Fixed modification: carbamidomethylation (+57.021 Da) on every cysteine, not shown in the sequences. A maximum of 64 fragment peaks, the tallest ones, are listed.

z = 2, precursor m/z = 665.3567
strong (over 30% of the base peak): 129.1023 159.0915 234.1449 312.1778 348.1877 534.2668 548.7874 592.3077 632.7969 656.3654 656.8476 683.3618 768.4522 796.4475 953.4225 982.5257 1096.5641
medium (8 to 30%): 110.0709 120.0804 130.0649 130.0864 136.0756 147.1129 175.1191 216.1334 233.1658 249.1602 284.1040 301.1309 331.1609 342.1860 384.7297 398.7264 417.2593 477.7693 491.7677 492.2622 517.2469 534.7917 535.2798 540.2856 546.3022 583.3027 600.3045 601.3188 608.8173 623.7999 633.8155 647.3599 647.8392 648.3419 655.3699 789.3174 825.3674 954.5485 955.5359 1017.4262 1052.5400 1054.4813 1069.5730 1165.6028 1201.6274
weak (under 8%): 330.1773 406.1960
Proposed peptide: IFREHLWNSK
P(correct): 0.99
Lower-ranked matches: none in contention
Monoisotopic mass: 1328.6990 Da; Precursor error: -0.1 ppm; Intensity explained: 65%; Bond coverage: 9 of 9
Annotated peaks:
ion	m/z
Imm-H	110.0709
Imm-F	120.0804
y1-H2O	129.1023
y1-NH3	130.0864
y1	147.1129
Imm-W	159.0915
y2-H2O	216.1334
a2	233.1658
y2	234.1449
int(WN)	301.1309
y3-H2O	330.1773
y3-NH3	331.1609
b5++	342.1860
y3	348.1877
b6++	398.7264
b3	417.2593
b7++	491.7677
y4	534.2668
y8++	535.2798
b4	546.3022
b8++	548.7874
b9-H2O++	583.3027
b9++	592.3077
y9-NH3++	600.3045
y9++	608.8173
a5	655.3699
precursor-NH3++	656.8476
b5	683.3618
a6	768.4522
b6	796.4475
b7	982.5257
b8	1096.5641

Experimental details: The sample: run type: standard. These are HCD spectra. The peptides are synthetic standards.